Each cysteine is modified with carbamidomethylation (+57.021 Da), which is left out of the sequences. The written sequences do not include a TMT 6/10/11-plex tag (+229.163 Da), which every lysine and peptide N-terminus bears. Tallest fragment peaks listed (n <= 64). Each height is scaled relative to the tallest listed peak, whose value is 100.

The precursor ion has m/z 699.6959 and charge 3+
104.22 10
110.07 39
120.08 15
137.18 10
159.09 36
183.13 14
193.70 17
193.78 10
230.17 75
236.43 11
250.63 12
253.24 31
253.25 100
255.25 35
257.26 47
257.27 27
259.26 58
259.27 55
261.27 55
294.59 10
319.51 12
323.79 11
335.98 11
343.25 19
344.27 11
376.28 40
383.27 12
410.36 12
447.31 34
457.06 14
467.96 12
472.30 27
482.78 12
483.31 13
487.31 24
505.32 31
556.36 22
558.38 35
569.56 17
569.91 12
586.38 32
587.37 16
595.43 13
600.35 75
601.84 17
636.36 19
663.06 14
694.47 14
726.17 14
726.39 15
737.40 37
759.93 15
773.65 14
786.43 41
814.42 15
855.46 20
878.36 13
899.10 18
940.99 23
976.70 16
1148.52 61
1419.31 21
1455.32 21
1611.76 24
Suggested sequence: LEQWCSDVLTMEK
Est. probability: 0.99
Theoretical neutral mass: 2096.0688 Da | Precursor error: -1.4 ppm | Explained intensity: 30% | Backbone bonds with an ion: 9 of 12 | Precursor neutral mass: 2096.066 Da | Order taken from the database: C5-D7, V8-L9
Fragment assignments: 376.28 [y1], 505.32 [y2], 636.36 [y3], 737.40 [y4], 343.25 [b1], 472.30 [b2], 600.35 [b3], 786.43 [b4], 1148.52 [b7], 487.31 [y2-18], 159.09 [imm W], 230.17 [intact tag]

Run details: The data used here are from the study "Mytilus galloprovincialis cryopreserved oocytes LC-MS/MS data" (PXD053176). The analysed material came from Mytilus galloprovincialis. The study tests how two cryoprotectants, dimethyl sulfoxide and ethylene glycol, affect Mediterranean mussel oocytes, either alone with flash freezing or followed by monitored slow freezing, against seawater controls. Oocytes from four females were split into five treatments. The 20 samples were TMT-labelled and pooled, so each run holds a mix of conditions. Conditions of this sample: material: oocytes; multiplexed conditions: seawater control, DMSO 1.5 M, ethylene glycol 1.5 M, each cryoprotectant with flash freezing or monitored slow freezing; fraction: 5. Proteolytic enzyme: trypsin. Run on LTQ Orbitrap Elite.